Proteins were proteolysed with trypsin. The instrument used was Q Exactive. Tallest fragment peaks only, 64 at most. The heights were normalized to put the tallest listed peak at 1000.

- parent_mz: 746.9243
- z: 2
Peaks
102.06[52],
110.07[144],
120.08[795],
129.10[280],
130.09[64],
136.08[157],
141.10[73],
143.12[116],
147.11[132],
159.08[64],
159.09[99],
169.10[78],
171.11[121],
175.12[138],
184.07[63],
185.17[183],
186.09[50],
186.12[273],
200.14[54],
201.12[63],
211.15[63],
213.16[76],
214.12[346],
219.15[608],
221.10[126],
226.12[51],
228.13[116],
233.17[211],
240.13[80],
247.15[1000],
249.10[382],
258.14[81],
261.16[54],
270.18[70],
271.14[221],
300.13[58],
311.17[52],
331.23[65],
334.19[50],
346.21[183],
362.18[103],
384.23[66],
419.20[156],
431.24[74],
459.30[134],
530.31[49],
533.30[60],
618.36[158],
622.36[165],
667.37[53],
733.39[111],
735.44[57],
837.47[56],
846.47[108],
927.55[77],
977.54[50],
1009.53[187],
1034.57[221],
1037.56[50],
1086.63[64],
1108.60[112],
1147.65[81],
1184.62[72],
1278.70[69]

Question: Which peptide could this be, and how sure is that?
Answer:
- VFVIGGGQIYGAALK 0.90

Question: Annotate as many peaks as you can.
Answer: b2 at 247.15 | imm F at 120.08 | a2 at 219.15 | y1-H2O at 129.10 | b10 at 1034.57 | internal-VI-CO at 185.17 | b3 at 346.21 | y6 at 622.36 | imm Y at 136.08 | b4 at 459.30 | y1 at 147.11 | internal-IG at 171.11 | internal-IGG at 228.13 | internal-IG-CO at 143.12 | y8-NH3 at 846.47 | y12 at 1147.65 | internal-VI at 213.16 | internal-VIG at 270.18 | y3 at 331.23 | y1-NH3 at 130.09 | internal-GGGQ at 300.13 | y7 at 735.44 | y10 at 977.54 | internal-GQ at 186.09

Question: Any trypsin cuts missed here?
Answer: Missed cleavages: none.

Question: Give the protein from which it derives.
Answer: Dihydrofolate reductase (NCU16651, U9W889), residues 150 to 164.